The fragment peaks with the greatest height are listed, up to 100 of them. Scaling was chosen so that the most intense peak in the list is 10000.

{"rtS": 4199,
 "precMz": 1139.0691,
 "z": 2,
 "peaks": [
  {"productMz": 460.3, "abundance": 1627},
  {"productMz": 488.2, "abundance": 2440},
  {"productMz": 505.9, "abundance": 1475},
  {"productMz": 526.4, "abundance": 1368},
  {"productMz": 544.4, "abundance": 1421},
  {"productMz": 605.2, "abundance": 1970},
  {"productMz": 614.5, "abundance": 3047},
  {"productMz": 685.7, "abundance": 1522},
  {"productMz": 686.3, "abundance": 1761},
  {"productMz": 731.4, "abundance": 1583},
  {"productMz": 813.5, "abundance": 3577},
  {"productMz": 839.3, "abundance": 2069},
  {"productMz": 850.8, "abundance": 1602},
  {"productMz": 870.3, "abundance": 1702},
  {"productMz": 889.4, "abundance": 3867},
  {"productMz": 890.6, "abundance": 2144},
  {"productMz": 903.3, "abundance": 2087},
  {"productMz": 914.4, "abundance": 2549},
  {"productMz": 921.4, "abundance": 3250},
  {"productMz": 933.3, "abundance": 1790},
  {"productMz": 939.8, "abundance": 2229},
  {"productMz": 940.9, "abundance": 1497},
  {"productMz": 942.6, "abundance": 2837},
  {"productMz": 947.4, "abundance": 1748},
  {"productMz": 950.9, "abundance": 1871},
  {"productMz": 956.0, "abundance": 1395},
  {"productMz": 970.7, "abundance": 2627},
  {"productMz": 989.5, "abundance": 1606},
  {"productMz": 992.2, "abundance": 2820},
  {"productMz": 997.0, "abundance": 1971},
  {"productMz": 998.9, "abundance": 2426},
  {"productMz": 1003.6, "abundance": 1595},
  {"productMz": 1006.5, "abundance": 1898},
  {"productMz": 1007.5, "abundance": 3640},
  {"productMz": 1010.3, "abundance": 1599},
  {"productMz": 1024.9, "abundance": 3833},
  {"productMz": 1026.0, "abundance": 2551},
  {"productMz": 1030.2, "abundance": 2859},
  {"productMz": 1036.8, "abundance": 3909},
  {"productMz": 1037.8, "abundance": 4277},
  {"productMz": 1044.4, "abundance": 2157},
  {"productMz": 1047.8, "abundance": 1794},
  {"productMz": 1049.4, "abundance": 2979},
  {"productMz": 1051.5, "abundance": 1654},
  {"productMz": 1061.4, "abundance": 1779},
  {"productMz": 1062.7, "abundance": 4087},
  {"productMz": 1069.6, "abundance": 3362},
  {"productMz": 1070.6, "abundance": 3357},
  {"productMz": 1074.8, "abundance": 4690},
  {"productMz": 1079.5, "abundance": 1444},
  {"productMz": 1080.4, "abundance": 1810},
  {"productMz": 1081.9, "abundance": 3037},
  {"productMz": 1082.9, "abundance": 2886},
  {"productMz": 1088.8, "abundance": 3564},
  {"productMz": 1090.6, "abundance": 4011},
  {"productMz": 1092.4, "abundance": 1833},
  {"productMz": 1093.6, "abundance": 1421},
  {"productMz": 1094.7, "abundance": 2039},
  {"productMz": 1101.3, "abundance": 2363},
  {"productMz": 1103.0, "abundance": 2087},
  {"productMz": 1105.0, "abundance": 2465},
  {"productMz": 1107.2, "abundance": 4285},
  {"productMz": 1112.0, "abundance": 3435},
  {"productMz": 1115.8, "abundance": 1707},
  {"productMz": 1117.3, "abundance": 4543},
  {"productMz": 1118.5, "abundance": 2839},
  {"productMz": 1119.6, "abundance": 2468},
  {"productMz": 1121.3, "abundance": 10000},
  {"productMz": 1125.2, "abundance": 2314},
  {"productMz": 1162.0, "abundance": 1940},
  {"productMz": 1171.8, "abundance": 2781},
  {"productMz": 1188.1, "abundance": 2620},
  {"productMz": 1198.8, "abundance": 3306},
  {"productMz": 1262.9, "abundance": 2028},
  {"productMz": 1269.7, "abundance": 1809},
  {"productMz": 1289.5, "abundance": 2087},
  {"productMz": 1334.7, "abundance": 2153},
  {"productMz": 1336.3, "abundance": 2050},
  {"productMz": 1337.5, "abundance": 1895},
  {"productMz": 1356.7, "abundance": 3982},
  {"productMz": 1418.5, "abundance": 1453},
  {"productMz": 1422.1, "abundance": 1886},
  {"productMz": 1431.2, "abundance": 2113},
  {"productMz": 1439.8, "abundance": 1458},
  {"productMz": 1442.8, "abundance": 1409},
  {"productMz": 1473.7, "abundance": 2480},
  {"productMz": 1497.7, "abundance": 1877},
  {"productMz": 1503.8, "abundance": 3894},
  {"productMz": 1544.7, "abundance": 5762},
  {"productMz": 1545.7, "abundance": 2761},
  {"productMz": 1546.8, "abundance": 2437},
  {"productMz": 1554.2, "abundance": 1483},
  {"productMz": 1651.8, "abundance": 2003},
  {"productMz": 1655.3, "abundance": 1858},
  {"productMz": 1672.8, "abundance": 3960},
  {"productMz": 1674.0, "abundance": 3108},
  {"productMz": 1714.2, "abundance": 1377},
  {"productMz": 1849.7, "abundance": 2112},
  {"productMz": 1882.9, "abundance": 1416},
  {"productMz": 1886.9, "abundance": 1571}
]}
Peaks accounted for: 614.5 [y6], 813.5 [y8], 1069.6 [y11], 1198.8 [y12], 1269.7 [y13], 1356.7 [y14], 1544.7 [y16], 1672.8 [y17], 1886.9 [y19], 605.2 [b6], 921.4 [b9], 1079.5 [b11], 488.2 [b5-H2O], 903.3 [b9-H2O], 1061.4 [b11-H2O], 1545.7 [y16 13C]
Proposed peptide: SM[Oxidation]GVDVQGMSAEQGAQAALAAIR [very strong]
Theoretical neutral mass: 2276.0889 Da
Observed mass: 2276.124 Da
Order taken from the database: S1-V4, D5-V6, G8-M9, Q13-A15, Q16-A17, A18-R23

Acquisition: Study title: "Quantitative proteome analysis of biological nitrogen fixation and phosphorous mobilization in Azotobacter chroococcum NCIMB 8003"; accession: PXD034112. Protein digestion was performed with trypsin. Fragmentation was carried out by CID, with Orbitrap Fusion as the instrument. Fragment masses are of low resolution, good to about 0.5 m/z.